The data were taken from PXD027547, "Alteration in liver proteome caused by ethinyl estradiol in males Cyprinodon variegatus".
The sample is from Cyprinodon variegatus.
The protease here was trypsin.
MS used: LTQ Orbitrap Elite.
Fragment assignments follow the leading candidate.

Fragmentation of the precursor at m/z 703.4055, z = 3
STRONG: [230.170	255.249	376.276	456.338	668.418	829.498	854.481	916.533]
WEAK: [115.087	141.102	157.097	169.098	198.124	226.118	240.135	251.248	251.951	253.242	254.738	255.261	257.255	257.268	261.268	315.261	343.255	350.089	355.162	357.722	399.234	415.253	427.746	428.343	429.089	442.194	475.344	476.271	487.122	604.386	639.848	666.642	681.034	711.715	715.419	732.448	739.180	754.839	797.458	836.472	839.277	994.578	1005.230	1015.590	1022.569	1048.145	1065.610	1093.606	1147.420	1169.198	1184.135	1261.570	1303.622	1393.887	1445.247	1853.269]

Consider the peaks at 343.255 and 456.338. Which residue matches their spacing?
Delta = 113.083; match: leucine or isoleucine (L/I) (residue mass 113.084).

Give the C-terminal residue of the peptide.
Lysine, i.e. K.

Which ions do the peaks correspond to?
y1 = 376.276; y2 = 475.344; y3 = 604.386; y4 = 732.448; y5 = 829.498; y5^2 = 415.253; y6 = 916.533; y7 = 1015.590; b1 = 343.255; b2 = 456.338; b4 = 668.418; b5 = 797.458; b6 = 854.481; b8 = 1022.569; b9 = 1093.606; y4-NH3 = 715.419; y4-H2O^2 = 357.722; b6-H2O = 836.472; a1 = 315.261; a2 = 428.343; a8 = 994.578; a9 = 1065.610; internal PA-CO = 141.102; internal PA = 169.098; internal PQ-CO = 198.124; internal PQ = 226.118; internal PAA = 240.135; internal PQE = 355.162; internal SPQE = 442.194; tag ion = 230.170

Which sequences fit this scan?
[TMT6plex]-LIPDEGPAAVSPQEVK[TMT6plex] (prob. 99%)

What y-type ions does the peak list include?
y1, y2, y3, y4, y5, y6 and y7.

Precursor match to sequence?
The deviation from the calculated m/z of 703.4050 is +0.8 ppm.